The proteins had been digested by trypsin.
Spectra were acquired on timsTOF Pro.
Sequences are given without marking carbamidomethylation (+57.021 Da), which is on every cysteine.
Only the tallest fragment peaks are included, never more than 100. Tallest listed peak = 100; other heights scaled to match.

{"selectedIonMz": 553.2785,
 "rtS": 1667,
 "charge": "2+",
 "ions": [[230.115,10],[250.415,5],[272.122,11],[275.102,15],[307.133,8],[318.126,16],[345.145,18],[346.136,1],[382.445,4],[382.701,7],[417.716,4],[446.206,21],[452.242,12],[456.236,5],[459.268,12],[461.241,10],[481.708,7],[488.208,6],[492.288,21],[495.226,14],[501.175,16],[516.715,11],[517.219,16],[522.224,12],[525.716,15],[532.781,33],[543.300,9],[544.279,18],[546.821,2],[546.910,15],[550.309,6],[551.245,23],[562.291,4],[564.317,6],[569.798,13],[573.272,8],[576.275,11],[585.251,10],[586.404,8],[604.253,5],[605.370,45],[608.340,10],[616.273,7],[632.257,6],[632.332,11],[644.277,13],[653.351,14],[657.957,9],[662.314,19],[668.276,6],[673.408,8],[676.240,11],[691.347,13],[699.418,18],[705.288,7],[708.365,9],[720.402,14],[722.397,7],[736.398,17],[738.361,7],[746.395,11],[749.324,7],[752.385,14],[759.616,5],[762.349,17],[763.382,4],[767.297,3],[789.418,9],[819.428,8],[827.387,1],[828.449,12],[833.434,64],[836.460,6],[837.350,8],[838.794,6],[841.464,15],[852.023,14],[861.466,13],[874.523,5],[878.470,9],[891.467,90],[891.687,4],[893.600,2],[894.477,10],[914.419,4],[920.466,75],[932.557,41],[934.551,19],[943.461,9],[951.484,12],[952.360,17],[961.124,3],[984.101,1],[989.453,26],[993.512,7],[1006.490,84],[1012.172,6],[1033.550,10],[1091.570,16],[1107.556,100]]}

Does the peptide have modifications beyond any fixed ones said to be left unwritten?
None.

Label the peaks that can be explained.
492.288 -> y4, 605.370 -> y5, 720.402 -> y6, 891.467 -> y8, 1006.490 -> y9, 272.122 -> b3, 989.453 -> y9-NH3, 495.226 -> y9-NH3++, 914.419 -> b9-NH3, 544.279 -> parent-H2O++

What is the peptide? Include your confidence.
VDGNDIFAVR
Posterior probability: 0.99

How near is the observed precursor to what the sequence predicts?
We calculate m/z 553.2855, so the error is -12.6 ppm.

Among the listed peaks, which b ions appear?
b3.

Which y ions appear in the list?
y4, y5, y6, y8 and y9.